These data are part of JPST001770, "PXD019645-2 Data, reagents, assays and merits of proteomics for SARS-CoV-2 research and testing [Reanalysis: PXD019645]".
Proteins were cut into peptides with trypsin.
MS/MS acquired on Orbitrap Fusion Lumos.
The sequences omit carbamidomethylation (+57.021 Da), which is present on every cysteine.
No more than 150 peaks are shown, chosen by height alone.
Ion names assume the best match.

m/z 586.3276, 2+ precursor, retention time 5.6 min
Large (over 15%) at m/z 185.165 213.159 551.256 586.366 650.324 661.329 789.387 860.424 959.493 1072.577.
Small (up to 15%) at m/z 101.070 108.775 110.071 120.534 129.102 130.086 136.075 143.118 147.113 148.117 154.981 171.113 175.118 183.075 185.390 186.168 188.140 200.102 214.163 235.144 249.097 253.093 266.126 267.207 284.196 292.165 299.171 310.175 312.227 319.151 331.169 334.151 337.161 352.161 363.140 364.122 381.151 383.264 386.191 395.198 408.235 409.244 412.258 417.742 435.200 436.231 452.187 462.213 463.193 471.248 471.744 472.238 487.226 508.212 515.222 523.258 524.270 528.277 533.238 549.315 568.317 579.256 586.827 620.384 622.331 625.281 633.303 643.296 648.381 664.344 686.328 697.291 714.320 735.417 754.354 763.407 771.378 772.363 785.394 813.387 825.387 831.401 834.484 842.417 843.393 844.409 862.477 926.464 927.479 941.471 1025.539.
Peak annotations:
* 101.070 = Q immonium
* 110.071 = H immonium
* 129.102 = y1-H2O
* 130.086 = y1-NH3
* 136.075 = Y immonium
* 143.118 = VA-CO internal
* 147.113 = y1
* 148.117 = y1 iso1
* 171.113 = VA internal
* 185.165 = a2
* 186.168 = a2 iso1
* 200.102 = AQ internal
* 213.159 = b2
* 214.163 = b2 iso1
* 253.093 = HD internal
* 266.126 = QH internal
* 284.196 = LVA internal
* 292.165 = y2-H2O
* 299.171 = VAQ internal
* 310.175 = y2
* 312.227 = b3
* 331.169 = y5²⁺
* 337.161 = AQH internal
* 352.161 = HDV internal
* 381.151 = QHD internal
* 383.264 = b4
* 386.191 = y6-H2O²⁺
* 395.198 = y6²⁺
* 409.244 = y3
* 436.231 = VAQH internal
* 452.187 = AQHD internal
* 471.248 = y8-H2O²⁺
* 515.222 = HDVY internal
* 524.270 = y4
* 528.277 = y9-NH3²⁺
* 620.384 = a6
* 648.381 = b6
* 661.329 = y5
* 735.417 = a7
* 763.407 = b7
* 771.378 = y6-H2O
* 772.363 = y6-NH3
* 789.387 = y6
* 834.484 = a8
* 842.417 = y7-H2O
* 843.393 = y7-NH3
* 860.424 = y7
* 862.477 = b8
* 959.493 = y8
* 1025.539 = b9
* 1072.577 = y9
Interpretation: VLVAQHDVYK
Conf.: confident
Mods: none | Molecular formula: C54H86N14O15 | Precursor mass error: +0.8 ppm | Intensity explained: 79% | Backbone bonds with an ion: 9 of 9 | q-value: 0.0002 | Neutral mass: 1170.641 Da | Stretches of unproven order: none